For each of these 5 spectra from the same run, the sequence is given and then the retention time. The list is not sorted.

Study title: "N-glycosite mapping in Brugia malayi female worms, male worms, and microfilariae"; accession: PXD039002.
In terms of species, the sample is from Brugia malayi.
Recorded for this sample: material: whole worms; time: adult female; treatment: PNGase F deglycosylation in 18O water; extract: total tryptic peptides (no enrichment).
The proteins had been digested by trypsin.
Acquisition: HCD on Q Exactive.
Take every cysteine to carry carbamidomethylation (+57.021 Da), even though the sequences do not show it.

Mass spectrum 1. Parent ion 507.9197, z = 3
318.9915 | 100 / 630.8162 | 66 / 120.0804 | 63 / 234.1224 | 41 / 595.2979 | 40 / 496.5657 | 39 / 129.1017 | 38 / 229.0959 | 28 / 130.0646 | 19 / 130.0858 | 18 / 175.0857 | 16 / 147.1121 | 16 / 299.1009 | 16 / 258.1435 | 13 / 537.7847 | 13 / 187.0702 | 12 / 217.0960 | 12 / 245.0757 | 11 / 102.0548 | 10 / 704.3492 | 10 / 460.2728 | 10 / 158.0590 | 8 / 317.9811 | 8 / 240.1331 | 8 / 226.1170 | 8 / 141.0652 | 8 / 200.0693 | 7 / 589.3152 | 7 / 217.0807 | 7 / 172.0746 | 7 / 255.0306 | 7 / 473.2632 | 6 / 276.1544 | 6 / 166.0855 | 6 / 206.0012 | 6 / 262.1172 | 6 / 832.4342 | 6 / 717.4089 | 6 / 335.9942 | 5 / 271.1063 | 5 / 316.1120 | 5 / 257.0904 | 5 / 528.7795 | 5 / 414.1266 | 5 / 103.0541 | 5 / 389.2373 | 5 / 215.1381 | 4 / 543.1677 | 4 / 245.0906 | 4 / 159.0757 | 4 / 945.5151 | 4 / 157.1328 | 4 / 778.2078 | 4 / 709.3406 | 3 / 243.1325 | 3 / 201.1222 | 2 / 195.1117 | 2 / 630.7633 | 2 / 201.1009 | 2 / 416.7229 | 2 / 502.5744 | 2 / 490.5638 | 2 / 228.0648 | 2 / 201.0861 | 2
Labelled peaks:
630.8162,y11++
120.0804,imm. F
234.1224,a2
595.2979,y10++
129.1017,y1-H2O
130.0858,y1-NH3
147.1121,y1
258.1435,y2-H2O
537.7847,y9++
187.0702,int AD
245.0757,int DE
102.0548,imm. E
704.3492,y12++
460.2728,y4
589.3152,y5
217.0807,int DE-CO
473.2632,y8++
276.1544,y2
262.1172,b2
832.4342,y7
717.4089,y6
316.1120,int ADE
528.7795,y9-H2O++
389.2373,y3
215.1381,int EL-CO
245.0906,b2-NH3
159.0757,int AD-CO
945.5151,y8
243.1325,int EL
416.7229,y7++
201.0861,int EA
Putative peptide: NFADELDKEALEK
Confidence: secure
RT (min): 65.9

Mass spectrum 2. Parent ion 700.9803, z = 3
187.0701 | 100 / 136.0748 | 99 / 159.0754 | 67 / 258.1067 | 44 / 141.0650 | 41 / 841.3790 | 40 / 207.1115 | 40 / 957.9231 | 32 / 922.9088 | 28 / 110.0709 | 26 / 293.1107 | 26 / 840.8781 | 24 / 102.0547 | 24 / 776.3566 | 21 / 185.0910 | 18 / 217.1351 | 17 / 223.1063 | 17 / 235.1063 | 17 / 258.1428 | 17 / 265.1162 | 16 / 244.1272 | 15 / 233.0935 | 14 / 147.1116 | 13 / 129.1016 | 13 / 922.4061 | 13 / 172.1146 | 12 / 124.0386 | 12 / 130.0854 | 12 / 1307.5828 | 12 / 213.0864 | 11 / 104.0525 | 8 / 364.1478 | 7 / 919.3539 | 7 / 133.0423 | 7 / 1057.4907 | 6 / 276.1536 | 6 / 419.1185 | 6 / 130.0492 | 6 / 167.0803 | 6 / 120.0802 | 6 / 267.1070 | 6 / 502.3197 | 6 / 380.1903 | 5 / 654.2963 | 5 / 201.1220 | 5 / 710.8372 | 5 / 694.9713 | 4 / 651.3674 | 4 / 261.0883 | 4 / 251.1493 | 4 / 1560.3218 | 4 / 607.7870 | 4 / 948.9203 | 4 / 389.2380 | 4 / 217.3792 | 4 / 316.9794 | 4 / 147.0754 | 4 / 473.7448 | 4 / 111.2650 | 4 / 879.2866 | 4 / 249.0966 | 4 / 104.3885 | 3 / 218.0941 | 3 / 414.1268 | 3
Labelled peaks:
187.0701,b2
136.0748,imm. Y
159.0754,a2
258.1067,b3
841.3790,y13++ isotope
207.1115,int AY-CO
957.9231,y15++
110.0709,imm. H
293.1107,int YE
840.8781,y13++
102.0547,imm. E
776.3566,y12++
235.1063,int AY
258.1428,y2-H2O
265.1162,int YE-CO
233.0935,int EM-CO
147.1116,y1
129.1016,y1-H2O
922.4061,y14++
130.0854,y1-NH3
1307.5828,y10
104.0525,imm. M
364.1478,int EAY
133.0423,imm. C(cam)
1057.4907,y8
276.1536,y2
419.1185,int CEE
267.1070,int EH
502.3197,y4
380.1903,int EHL
654.2963,y10++
201.1220,int LS
710.8372,y11++
694.9713,parent-H2O+++
261.0883,int EM
251.1493,int HL
948.9203,y15-H2O++
389.2380,y3
249.0966,int EH-H2O
Putative peptide: GEAYEMLSYCEEHLIEK
Confidence: secure
RT (min): 82.1

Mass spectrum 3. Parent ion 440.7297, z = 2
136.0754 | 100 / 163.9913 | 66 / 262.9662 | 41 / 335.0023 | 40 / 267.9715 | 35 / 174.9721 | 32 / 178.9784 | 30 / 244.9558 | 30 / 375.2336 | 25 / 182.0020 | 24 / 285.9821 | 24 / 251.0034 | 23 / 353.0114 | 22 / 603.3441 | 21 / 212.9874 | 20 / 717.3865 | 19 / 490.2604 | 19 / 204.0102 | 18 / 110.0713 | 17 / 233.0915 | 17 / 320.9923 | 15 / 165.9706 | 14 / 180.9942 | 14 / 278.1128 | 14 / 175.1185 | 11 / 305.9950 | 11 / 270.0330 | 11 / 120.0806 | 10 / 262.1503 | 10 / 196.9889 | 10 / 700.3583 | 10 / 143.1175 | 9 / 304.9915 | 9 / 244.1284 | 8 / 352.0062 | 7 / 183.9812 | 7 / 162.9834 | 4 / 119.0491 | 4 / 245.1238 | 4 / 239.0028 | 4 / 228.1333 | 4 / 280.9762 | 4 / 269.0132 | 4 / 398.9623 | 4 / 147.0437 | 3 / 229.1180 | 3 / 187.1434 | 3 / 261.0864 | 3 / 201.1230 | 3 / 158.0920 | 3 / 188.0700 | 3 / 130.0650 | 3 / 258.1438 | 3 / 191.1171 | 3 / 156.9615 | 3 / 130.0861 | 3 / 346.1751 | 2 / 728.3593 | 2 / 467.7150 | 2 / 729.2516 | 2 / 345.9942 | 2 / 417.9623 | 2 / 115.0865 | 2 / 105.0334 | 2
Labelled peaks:
136.0754,imm. Y
375.2336,y3
603.3441,y5
717.3865,y6
490.2604,y4
278.1128,b2
175.1185,y1
262.1503,y2
700.3583,y6-NH3
245.1238,y2-NH3
261.0864,b2-NH3
158.0920,y1-NH3
Putative peptide: YNLDLSR
Confidence: secure
RT (min): 50.0

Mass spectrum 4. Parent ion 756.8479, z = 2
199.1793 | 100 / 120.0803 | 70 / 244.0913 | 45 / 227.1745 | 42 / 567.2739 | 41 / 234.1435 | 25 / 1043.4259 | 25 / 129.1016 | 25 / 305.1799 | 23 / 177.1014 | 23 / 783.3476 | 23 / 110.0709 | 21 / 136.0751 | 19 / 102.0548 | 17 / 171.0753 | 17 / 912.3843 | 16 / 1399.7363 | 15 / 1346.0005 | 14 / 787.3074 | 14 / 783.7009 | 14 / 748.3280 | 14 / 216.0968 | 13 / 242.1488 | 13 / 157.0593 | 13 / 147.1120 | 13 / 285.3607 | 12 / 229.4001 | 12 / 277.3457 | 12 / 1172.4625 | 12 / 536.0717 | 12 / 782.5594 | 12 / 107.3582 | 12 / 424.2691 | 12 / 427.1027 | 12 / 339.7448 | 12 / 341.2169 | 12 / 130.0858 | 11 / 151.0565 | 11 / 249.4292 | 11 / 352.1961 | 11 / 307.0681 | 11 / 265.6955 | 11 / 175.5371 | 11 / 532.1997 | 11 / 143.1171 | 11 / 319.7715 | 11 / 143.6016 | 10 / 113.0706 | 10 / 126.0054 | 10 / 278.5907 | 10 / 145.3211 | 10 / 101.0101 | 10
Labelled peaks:
199.1793,a2
120.0803,imm. F
244.0913,int NE
227.1745,b2
567.2739,y5
234.1435,y2
1043.4259,y9
129.1016,y1-H2O
305.1799,y3
783.3476,y7
102.0548,imm. E
912.3843,y8
748.3280,parent-NH3++
216.0968,int NE-CO
147.1120,y1
1172.4625,y10
341.2169,b3
130.0858,y1-NH3
Putative peptide: LLNEMETDFDASK
Confidence: secure
RT (min): 69.8

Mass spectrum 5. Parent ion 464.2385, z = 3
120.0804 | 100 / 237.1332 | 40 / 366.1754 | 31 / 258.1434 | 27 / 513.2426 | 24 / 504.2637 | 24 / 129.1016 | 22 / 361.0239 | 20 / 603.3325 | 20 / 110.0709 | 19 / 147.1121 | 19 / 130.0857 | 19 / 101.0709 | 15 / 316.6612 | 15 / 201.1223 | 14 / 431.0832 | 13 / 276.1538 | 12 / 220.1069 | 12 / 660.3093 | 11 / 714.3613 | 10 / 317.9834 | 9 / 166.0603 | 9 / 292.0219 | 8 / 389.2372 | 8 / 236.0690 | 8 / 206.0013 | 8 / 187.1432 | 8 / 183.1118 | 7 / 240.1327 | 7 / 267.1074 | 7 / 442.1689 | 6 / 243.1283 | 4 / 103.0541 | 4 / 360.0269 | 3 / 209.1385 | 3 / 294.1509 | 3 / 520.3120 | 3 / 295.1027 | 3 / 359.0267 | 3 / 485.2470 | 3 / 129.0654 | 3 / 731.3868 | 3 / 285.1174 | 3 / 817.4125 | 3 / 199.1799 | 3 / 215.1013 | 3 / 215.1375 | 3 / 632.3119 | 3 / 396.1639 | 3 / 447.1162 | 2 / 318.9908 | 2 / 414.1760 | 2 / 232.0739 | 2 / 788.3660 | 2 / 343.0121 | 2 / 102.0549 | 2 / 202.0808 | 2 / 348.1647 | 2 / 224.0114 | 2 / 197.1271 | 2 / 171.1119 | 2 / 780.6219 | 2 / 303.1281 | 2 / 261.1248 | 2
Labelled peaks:
120.0804,imm. F
237.1332,b2
366.1754,b3
258.1434,y2-H2O
513.2426,b4
504.2637,y4
129.1016,y1-H2O
603.3325,y5
110.0709,imm. H
147.1121,y1
130.0857,y1-NH3
101.0709,imm. Q
276.1538,y2
660.3093,b5
714.3613,y6-NH3
389.2372,y3
267.1074,int HE
209.1385,a2
485.2470,a4
731.3868,y6
215.1013,int VD
632.3119,a5
396.1639,int HEF-H2O
414.1760,int HEF
788.3660,b6
102.0549,imm. E
348.1647,b3-H2O
Putative peptide: VHEFFQVDIEK
Confidence: secure
RT (min): 67.0